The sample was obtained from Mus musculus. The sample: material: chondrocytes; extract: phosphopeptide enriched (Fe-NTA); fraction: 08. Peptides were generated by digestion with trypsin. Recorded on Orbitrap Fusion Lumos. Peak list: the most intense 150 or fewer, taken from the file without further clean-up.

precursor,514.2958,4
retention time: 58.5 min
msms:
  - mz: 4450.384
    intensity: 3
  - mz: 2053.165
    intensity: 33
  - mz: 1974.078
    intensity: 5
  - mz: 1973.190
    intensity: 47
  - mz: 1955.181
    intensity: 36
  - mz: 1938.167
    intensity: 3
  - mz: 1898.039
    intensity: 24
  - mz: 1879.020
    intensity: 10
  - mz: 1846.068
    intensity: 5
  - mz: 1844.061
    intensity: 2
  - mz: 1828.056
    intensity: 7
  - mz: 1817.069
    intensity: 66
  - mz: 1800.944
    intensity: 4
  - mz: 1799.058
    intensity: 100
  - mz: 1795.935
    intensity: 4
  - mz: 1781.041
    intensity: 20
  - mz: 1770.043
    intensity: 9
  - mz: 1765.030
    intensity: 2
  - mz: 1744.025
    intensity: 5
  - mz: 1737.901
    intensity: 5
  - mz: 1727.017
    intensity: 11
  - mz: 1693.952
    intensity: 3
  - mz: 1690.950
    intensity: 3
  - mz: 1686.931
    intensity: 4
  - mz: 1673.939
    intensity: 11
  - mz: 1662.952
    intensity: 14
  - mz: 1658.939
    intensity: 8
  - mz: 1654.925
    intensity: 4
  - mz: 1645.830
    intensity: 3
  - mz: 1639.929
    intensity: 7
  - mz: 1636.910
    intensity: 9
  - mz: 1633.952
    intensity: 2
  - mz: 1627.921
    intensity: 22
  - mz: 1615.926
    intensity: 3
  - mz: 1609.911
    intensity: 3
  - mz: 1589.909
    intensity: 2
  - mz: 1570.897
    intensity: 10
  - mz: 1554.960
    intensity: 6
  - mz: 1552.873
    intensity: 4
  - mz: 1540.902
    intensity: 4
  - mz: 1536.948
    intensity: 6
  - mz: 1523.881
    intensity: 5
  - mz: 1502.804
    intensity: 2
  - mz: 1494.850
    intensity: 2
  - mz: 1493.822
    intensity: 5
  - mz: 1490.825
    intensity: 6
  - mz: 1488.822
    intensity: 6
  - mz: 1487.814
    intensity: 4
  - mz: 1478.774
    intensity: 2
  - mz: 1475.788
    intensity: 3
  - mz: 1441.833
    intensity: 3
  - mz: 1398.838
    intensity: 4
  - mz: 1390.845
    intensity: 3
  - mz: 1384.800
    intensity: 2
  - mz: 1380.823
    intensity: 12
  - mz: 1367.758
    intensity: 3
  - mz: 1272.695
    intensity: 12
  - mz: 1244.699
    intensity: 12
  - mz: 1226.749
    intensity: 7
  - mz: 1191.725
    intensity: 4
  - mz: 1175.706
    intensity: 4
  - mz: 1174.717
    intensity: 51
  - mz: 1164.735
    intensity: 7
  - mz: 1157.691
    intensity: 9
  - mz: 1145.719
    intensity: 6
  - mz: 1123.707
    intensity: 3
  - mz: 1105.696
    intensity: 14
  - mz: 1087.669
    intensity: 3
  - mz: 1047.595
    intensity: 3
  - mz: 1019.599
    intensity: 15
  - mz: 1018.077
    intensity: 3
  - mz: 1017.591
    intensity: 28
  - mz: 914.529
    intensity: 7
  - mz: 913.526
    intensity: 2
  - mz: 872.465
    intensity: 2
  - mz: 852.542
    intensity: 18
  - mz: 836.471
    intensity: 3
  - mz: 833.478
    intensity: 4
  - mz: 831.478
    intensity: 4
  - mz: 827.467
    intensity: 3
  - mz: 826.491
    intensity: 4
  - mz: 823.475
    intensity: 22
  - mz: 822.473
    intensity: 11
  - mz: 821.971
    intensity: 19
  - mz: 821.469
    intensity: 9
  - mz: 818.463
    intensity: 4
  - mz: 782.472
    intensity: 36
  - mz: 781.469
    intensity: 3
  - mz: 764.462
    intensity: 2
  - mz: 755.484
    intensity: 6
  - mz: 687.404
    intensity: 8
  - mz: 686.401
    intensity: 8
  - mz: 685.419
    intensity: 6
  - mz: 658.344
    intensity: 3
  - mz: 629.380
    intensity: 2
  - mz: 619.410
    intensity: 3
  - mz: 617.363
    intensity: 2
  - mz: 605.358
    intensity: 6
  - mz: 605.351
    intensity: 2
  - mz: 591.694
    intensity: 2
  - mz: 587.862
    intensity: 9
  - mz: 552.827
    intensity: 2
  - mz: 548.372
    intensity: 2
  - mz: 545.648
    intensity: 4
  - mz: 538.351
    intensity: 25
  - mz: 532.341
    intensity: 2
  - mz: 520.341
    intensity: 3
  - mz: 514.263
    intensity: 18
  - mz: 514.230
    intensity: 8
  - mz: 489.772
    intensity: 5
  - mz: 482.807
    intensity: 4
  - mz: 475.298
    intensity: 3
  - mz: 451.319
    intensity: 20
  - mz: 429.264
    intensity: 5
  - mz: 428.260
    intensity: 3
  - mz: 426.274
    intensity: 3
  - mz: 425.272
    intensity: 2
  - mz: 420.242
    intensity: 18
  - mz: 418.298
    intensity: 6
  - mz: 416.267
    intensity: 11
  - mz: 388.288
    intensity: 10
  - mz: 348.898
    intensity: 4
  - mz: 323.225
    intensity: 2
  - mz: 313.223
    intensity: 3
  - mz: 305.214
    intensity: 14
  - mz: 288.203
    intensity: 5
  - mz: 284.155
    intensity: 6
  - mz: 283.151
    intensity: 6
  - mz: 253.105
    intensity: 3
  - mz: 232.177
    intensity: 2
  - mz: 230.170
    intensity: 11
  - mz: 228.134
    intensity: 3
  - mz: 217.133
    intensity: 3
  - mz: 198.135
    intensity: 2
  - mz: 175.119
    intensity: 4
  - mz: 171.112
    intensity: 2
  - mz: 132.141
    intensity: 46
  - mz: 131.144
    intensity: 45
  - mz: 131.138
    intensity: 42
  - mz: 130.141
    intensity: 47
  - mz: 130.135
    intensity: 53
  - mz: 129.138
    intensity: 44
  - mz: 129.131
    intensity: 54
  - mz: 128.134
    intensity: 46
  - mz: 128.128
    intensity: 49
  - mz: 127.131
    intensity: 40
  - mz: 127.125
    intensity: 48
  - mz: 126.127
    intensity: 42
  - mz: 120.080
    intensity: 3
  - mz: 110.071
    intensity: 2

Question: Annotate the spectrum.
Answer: 451.319 is y1, 538.351 is y2, 685.419 is y3, 782.472 is y4, 545.648 is y8^3, 420.242 is b1, 852.542 is b2, 475.298 is b3^2, 1105.696 is b4, 1272.695 is b5, 520.341 is y2-H2O, 764.462 is y4-H2O, 552.827 is y7-H3PO4^2, 1536.948 is y8-H3PO4, 1174.717 is b5-H3PO4, 587.862 is b5-H3PO4^2, 1244.699 is a5, 120.080 is immonium F, 305.214 is cleaved tag, 126.127 is reporter ion, 127.125 is reporter ion, 127.131 is reporter ion, 128.128 is reporter ion, 128.134 is reporter ion, 129.131 is reporter ion, 129.138 is reporter ion, 130.135 is reporter ion, 130.141 is reporter ion, 131.138 is reporter ion, 131.144 is reporter ion, 132.141 is reporter ion

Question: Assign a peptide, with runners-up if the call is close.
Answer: [TMTpro]-DK[TMTpro]PRS[Phospho]PFSK[TMTpro] [high]

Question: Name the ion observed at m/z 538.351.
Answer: The annotation at m/z 538.351 is y2, which stands for the last 2 residues (SK), charge 1+.